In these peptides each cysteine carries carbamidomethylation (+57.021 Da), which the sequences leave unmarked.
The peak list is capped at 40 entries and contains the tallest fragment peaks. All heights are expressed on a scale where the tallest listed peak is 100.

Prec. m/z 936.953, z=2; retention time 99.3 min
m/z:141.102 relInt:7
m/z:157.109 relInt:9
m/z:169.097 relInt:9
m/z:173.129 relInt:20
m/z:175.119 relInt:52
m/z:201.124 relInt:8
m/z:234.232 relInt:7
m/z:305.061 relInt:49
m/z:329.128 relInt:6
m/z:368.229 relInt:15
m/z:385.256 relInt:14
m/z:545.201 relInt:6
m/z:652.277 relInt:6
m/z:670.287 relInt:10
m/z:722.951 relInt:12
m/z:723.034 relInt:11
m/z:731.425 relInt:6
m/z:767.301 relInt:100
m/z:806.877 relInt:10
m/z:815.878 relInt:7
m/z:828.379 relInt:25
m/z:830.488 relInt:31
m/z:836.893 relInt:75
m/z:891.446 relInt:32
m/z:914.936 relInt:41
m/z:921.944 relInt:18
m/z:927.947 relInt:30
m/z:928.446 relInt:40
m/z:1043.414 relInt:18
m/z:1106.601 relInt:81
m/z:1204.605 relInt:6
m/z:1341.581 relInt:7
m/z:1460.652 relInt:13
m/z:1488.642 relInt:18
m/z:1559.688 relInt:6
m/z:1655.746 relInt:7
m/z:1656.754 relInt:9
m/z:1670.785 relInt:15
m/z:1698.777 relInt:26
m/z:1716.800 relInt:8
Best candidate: SIPACTDFEVAQFPLR plus a sodium ion in place of a proton (+21.982 Da), site not determined - toss-up, 40%
Neutral mass: 1871.891 Da
Fragment assignments: y1 (175.119), y3 (385.256), y6 (731.425), y7 (830.488), y9 (1106.601), y14(2+) (836.893), b2 (201.124), b7 (767.301), b9 (1043.414), b12 (1341.581), b13 (1488.642), b15 (1698.777), y1-18 (157.109), y3-17 (368.229), y14-17 (1655.746), y14-17(2+) (828.379), a2 (173.129), a13 (1460.652), a15 (1670.785), precursor-18(2+) (927.947), precursor-17(2+) (928.446), PA-28 internal (141.102), PA internal (169.097), PAC internal (329.128), y14-17 13C (1656.754)

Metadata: Species of origin: Mus musculus. Experimental condition: material: cerebrospinal fluid. Protease used: trypsin. Run on Q Exactive HF, fragmented with HCD.